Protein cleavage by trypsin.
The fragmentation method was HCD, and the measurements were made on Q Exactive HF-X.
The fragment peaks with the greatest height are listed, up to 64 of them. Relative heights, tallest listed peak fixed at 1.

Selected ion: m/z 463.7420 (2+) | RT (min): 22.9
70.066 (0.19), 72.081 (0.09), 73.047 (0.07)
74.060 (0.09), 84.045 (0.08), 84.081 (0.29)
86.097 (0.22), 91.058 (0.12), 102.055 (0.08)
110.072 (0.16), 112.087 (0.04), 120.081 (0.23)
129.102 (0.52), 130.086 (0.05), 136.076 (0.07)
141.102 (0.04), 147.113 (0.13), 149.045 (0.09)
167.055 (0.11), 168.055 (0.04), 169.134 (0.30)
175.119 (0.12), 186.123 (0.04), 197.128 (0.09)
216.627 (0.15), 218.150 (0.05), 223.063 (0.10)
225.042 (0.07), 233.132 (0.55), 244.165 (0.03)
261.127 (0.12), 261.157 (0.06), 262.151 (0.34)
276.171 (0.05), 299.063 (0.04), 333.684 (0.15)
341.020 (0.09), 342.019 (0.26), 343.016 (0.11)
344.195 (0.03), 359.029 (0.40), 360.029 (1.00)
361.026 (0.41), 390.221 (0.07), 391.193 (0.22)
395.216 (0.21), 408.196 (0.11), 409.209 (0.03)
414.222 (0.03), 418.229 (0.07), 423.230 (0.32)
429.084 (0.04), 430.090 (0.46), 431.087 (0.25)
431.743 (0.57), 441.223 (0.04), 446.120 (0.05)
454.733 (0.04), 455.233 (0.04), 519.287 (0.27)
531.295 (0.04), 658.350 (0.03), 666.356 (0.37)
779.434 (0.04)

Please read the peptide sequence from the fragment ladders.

Since the precursor at m/z 463.7420 has charge 2+, its neutral mass is 925.469 Da.

y-ion ladder, read starting at the C-terminus, from H2O plus a proton (19.018):
y1 175.119: +156.101 = R
y2 262.151: +87.032 = S
y3 391.193: +129.042 = E
y4 519.287: +128.094 = K
y5 666.356: +147.069 = F
y6 779.434: +113.078 = L/I
Whole peptide (MH+) minus the last y ion: 147.04 = M(+15.99)

The b ladder begins at 1.007 (a proton) and is read from the N-terminus:
b2 261.127: +260.120 = a gap that may be L/I + M(+15.99), or P + Y (this step gives no order)
b3 408.196: +147.069 = F

Matched peptide: M(+15.99)LFKESR. Calculated mass: 925.469 Da. The mass differences alone cannot distinguish L from I.

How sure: confident
Assigned peaks: 84.045 is imm. E-H2O, 84.081 is imm. K-NH3, 86.097 is imm. L/I, 102.055 is imm. E, 112.087 is imm. R-NH3, 120.081 is imm. F, 175.119 is y1, 197.128 is b2-CH4SO, 233.132 is a2, 261.127 is b2, 262.151 is y2, 333.684 is y5^2, 344.195 is b3-CH4SO, 390.221 is y6^2, 391.193 is y3, 408.196 is b3, 431.743 is p-CH4SO^2, 454.733 is p-H2O^2, 455.233 is p-NH3^2, 519.287 is y4, 666.356 is y5, 779.434 is y6